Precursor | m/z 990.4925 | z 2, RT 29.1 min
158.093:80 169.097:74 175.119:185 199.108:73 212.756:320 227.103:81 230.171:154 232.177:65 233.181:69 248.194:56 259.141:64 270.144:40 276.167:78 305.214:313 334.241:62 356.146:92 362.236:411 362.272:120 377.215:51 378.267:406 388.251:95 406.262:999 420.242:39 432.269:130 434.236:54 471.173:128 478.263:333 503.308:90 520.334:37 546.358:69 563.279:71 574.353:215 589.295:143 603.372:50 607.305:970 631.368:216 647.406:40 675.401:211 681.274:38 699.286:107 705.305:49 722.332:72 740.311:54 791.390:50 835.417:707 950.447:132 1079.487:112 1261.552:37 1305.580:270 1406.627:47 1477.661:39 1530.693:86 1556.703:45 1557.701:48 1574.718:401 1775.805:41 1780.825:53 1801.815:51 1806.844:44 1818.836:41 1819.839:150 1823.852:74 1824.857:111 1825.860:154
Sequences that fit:
1) (tmtpro)-TPATPEEDLDETTTR | near certain, 99%
PTMs: a TMTpro tag on the N-terminus | Monoisotopic mass: 1978.9656 Da | Bonds covered: 13 of 14 | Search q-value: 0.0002 | Species: Rattus norvegicus | Precursor neutral mass: 1978.970 Da | Stretches of unproven order: P5-E6
Assignments: {"y1-NH3+": 158.093, "int PA": 169.097, "y1+": 175.119, "int TP": 199.108, "int PE": 227.103, "y2-NH3+": 259.141, "int PAT": 270.144, "y2+": 276.167, "intact tag": 305.214, "int PEE": 356.146, "y3+": 377.215, "a1+": 378.267, "b1+": 406.262, "int PEED": 471.173, "y4+": 478.263, "a3+": 546.358, "b3+": 574.353, "y5-H2O+": 589.295, "y5+": 607.305, "a4+": 647.406, "b4+": 675.401, "int PEEDLD": 699.286, "y6-NH3+": 705.305, "y6+": 722.332, "y7+": 835.417, "y8+": 950.447, "y9+": 1079.487, "y11+": 1305.580, "y12+": 1406.627, "y13+": 1477.661, "y14-H2O+": 1556.703, "y14-NH3+": 1557.701, "y14+": 1574.718}

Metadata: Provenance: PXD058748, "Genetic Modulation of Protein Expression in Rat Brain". The sample material stems from Rattus norvegicus. Recorded for this sample: material: whole brain. Cleavage enzyme: trypsin. Peptides were fragmented with HCD and the spectra were recorded on Orbitrap Fusion.